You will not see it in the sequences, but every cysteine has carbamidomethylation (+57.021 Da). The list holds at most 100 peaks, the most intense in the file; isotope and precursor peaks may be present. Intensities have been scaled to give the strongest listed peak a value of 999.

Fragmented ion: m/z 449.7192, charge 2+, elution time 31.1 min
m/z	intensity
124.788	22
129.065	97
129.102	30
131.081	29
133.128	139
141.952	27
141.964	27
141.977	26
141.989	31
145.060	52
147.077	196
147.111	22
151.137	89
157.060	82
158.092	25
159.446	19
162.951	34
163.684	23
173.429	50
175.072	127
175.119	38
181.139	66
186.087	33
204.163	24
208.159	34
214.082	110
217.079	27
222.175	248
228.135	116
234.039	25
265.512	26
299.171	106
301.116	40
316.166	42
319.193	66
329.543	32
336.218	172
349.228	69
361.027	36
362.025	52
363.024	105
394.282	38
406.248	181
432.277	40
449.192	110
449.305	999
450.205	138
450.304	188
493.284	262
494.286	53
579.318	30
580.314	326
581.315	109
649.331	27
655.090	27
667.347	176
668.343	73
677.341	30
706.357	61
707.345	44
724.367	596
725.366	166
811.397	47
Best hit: SSGSSSGPAR(+6)
Probability correct: 99%
Modifications: a heavy SILAC label on R10; Precursor mass error: -1.0 ppm; Share of listed intensity explained: 44%; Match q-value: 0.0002; Measured neutral mass: 897.424 Da
Fragment ions: y(1) = 181.139, y(3) = 349.228, y(4) = 406.248, y(5) = 493.284, y(6) = 580.314, y(7) = 667.347, y(8) = 724.367, y(9) = 811.397, b(2) = 175.072, y(7)-18 = 649.331, y(8)-18 = 706.357, y(8)-17 = 707.345, b(2)-18 = 157.060, b(3)-18 = 214.082, b(4)-18 = 301.116, a(2) = 147.077, int(SG) = 145.060, y(5) 13C = 494.286, y(6) 13C = 581.315, y(8) 13C = 725.366

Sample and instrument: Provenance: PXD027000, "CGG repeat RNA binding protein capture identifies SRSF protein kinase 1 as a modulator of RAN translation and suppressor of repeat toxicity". Organism(s): Homo sapiens. Sample details: strain: HEK293T; material: cells; extract: FLAG pull-down of PP7-tagged RNA. Protein digestion was performed with trypsin. Instrument: Orbitrap Fusion; fragmentation: HCD.